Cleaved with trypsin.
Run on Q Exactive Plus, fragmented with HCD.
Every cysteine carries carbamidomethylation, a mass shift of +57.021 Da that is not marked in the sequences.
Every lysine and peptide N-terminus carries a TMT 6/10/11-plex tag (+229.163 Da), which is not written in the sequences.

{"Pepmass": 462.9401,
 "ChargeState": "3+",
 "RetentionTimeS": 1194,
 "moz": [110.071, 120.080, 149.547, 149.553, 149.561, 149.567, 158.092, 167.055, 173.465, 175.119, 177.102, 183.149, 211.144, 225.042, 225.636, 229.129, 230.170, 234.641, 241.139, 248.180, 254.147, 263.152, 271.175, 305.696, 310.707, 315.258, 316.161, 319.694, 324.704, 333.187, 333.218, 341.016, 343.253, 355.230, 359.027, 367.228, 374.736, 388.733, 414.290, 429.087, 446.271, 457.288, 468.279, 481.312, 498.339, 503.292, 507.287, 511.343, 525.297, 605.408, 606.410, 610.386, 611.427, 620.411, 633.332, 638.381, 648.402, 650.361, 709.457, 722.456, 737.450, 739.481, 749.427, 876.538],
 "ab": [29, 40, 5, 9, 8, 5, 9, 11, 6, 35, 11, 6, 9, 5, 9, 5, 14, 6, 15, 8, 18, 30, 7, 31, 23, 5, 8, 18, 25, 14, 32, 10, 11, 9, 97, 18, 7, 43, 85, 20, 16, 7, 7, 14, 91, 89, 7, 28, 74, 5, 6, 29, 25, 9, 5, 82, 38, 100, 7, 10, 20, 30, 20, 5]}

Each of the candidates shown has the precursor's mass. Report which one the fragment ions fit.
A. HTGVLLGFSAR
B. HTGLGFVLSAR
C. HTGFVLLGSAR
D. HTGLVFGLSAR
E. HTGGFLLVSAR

Option: D; peptide: HTGLVFGLSAR.

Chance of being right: 99%
Labelled peaks:
| m/z | ion |
|---|---|
| 110.07 | immonium H |
| 120.08 | immonium F |
| 158.09 | y1-NH3 |
| 175.12 | y1 |
| 225.64 | b2-H2O^2 |
| 229.13 | y2-NH3 |
| 230.17 | tag ion |
| 234.64 | b2^2 |
| 254.15 | b3-H2O^2 |
| 263.15 | b3^2 |
| 316.16 | y3-NH3 |
| 319.69 | b4^2 |
| 333.19 | y3 |
| 367.23 | b1 |
| 446.27 | y4 |
| 468.28 | b2 |
| 503.29 | y5 |
| 507.29 | b3-H2O |
| 525.30 | b3 |
| 610.39 | a4 |
| 633.33 | y6-NH3 |
| 638.38 | b4 |
| 650.36 | y6 |
| 709.46 | a5 |
| 737.45 | b5 |
| 749.43 | y7 |
Probably mixed in: LAPHQIPLIR, charge 3, m/z 462.96; its peaks: b2 414.29, y4 498.34, b3 511.34, b4 648.40, y6 739.48, y7 876.54